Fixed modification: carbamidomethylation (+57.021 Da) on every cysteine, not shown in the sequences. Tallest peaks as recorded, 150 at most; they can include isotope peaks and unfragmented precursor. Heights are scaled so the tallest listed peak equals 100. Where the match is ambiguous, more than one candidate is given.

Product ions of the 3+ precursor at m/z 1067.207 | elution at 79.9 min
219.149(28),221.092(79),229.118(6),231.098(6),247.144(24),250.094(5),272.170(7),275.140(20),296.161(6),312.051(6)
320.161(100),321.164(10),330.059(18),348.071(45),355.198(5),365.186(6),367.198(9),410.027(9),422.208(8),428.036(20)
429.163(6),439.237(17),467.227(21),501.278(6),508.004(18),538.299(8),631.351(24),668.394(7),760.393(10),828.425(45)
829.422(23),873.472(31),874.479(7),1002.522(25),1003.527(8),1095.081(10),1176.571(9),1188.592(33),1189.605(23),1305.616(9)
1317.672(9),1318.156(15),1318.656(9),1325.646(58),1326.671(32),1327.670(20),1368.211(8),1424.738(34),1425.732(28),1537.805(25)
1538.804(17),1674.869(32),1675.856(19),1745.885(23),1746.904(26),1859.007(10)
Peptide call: GYVFVTETDTEVIAHLVHWELEQGGTLR [0.99]
Molecular formula: C145H219N37O45 | Share of listed intensity explained: 60% | Cleavages seen: 15 of 27 | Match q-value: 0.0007 | Measured neutral mass: 3198.599 Da
Fragment ions: 320.161: b3, 221.092: b2, 1325.646: y11, 1424.738: y12, 1188.592: y10, 1674.869: y14, 873.472: y8, 1425.732: y12+i, 219.149: internal VF-28, 1002.522: y9, 1537.805: y13, 247.144: internal VF, 631.351: y6, 1189.605: y10+i, 1745.885: y15, 467.227: b4, 1538.804: y13+i, 321.164: b3+i, 760.393: y7, 1859.007: y16, 1317.672: y23(2+), 1003.527: y9+i, 874.479: y8+i, 231.098: internal TE, 229.118: internal EV

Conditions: Species sampled: Klebsiella pneumoniae. Conditions of this sample: extract: phosphopeptide enrichment. enzyme=trypsin. Acquisition instrument: TripleTOF 5600.